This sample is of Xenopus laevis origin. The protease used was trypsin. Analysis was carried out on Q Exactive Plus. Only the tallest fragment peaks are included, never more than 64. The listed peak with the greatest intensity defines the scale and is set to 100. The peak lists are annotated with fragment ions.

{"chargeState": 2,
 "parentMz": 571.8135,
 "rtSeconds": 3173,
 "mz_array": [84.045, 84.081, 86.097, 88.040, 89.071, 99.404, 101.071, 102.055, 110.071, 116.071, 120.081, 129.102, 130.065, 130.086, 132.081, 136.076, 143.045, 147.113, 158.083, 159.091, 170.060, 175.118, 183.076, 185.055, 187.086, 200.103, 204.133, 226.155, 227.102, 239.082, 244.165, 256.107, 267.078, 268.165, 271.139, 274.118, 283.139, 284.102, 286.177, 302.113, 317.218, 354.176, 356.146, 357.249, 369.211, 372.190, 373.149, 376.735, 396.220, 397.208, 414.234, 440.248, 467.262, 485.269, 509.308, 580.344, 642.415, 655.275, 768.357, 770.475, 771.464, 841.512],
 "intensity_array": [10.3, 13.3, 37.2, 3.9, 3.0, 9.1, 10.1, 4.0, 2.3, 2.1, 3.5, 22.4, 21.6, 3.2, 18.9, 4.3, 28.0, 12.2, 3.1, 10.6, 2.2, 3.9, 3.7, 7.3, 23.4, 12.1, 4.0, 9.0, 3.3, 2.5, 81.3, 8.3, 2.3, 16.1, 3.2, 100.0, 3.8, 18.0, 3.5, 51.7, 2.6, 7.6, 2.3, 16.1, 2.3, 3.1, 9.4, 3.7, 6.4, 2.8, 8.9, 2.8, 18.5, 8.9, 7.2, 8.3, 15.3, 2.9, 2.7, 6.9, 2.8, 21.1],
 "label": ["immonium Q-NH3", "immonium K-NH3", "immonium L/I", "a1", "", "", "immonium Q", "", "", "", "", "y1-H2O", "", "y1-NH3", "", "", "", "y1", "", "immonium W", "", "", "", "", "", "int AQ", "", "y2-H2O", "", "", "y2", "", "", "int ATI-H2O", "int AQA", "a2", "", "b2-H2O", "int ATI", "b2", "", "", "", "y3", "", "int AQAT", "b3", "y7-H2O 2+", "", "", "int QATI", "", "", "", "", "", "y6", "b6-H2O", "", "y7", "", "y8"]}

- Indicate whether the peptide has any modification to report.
  Modifications to report: none.

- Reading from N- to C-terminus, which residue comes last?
  K (lysine).

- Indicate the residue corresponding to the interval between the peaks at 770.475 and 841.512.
  The gap is 71.037, which matches alanine (A), residue mass 71.037.

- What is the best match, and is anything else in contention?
  DWAQATIIPK [99%]